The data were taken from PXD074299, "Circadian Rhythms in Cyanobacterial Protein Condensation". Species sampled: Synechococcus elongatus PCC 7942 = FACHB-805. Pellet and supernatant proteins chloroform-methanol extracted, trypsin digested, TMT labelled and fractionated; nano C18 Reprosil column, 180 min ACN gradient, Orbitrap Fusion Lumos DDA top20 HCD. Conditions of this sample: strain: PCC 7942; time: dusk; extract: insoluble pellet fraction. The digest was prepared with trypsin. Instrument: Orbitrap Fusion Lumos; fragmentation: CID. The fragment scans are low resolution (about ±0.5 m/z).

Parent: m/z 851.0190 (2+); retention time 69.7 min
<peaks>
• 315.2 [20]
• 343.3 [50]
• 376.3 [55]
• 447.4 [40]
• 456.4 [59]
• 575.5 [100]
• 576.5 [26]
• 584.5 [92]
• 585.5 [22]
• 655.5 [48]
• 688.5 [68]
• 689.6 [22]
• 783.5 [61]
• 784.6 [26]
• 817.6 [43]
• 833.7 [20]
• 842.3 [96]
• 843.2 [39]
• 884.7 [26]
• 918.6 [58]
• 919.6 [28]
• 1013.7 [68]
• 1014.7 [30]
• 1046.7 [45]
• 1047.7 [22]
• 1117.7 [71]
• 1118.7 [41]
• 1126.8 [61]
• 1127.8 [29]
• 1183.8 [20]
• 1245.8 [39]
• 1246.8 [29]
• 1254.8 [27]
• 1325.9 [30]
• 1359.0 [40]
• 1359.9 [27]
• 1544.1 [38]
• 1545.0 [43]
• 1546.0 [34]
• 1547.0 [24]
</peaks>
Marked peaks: a1 (315.2), b1 (343.3), y1 (376.3), y2 (447.4), b2 (456.4), y4 (575.5), y4 M+1 (576.5), b3 (584.5), b3 M+1 (585.5), b4 (655.5), y5 (688.5), y5 M+1 (689.6), b5 (783.5), b5 M+1 (784.6), y6 (817.6), precursor-H2O²⁺ (842.3), b6 (884.7), y7 (918.6), y7 M+1 (919.6), b7 (1013.7), b7 M+1 (1014.7), y8 (1046.7), y8 M+1 (1047.7), y9 (1117.7), y9 M+1 (1118.7), b8 (1126.8), b8 M+1 (1127.8), b9 (1183.8), y10 (1245.8), y10 M+1 (1246.8), b10 (1254.8), b11 (1325.9), y11 (1359.0), y11 M+1 (1359.9)
Match: [+229.1629]-LLQAQTEIGAAK[+229.1629] [near certain]
Mods: a TMT 6/10/11-plex tag on the N-terminus and a TMT 6/10/11-plex tag on K12
Monoisotopic mass: 1700.0238 Da
Precursor error: -0.2 ppm
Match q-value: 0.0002
Neutral mass: 1700.023 Da
Residues whose order the peaks leave open: none